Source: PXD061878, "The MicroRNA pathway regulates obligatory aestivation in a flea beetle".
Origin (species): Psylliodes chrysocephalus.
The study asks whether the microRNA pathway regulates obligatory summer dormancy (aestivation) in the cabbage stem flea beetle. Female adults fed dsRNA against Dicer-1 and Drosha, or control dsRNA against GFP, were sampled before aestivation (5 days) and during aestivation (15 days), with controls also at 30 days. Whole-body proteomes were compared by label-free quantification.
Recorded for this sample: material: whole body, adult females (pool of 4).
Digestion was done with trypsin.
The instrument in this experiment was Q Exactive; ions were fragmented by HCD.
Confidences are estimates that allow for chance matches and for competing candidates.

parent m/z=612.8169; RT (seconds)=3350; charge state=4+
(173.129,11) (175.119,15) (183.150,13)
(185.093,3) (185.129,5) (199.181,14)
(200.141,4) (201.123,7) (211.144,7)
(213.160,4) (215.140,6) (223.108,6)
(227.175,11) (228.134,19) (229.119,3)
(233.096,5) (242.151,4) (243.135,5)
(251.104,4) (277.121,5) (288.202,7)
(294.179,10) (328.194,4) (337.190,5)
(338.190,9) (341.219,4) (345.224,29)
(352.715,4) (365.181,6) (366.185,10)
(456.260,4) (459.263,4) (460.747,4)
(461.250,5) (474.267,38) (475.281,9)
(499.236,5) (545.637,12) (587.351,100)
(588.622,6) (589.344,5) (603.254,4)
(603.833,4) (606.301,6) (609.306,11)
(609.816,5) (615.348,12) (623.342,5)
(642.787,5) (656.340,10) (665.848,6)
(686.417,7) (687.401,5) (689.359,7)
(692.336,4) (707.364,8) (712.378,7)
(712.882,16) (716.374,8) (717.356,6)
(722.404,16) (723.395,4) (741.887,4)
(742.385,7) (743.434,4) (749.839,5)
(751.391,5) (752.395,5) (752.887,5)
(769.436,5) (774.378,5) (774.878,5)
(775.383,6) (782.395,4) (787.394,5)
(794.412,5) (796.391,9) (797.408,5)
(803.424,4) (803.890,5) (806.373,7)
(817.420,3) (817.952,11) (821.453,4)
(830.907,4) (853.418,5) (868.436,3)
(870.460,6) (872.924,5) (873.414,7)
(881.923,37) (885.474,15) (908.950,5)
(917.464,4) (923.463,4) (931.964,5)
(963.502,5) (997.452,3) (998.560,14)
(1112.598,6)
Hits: {"GVIDSHLVMHQLTC[+57.0215]NGVLEGIR": "secure, 99%"}
Modifications: carbamidomethylation on C14
Molecular formula: C104H174N32O32S2
Monoisotopic mass: 2447.2413 Da
Precursor error: -1.2 ppm
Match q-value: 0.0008
From protein: Myosin heavy chain, muscle (PSYICH_LOCUS1747, A0A9P0CBR1)
Residues: 681-702
Specificity: one end was not made by the enzyme
Assignments:
587.351: y5
474.267: y4
881.923: b16 2+
345.224: y3
175.119: y1
609.306: b6
294.179: y5 2+
796.391: b14 2+
716.374: b13 2+
707.364: b13-H2O 2+
288.202: y2
873.414: b16-NH3 2+
686.417: y6
665.848: b12 2+
853.418: b15 2+
872.924: b16-H2O 2+
328.194: y3-NH3
821.453: b8
743.434: y7
456.260: y4-H2O